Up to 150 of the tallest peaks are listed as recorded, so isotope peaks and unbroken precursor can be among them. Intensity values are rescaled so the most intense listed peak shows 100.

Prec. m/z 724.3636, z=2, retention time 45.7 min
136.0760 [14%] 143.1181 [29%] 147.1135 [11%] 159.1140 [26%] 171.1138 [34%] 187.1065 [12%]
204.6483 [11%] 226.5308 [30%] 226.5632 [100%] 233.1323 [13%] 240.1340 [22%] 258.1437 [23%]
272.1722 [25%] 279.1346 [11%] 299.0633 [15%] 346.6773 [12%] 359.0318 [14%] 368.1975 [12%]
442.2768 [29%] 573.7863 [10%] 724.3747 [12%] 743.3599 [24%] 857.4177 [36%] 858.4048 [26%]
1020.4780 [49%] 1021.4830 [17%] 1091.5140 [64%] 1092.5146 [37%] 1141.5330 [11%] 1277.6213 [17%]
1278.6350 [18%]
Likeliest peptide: AVSVAYNGEDGLPR (near certain)
Theoretical neutral mass: 1446.7103 Da | Precursor error: +1.6 ppm
Annotated peaks:
  1091.5140 y10
  1020.4780 y9
  1092.5146 y10 isotope
  857.4177 y8
  171.1138 b2
  143.1181 a2
  442.2768 y4
  159.1140 int. VS-CO
  272.1722 y2
  743.3599 y7
  258.1437 b3
  240.1340 b3-H2O
  1278.6350 y12 isotope
  1021.4830 y9 isotope
  1277.6213 y12
  136.0760 imm Y
  187.1065 int. VS

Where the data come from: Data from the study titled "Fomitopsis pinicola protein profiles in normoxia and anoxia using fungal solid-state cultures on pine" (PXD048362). Sample species: Fomitopsis pinicola. The peptides result from digestion with trypsin. The data come from Orbitrap Exploris 480.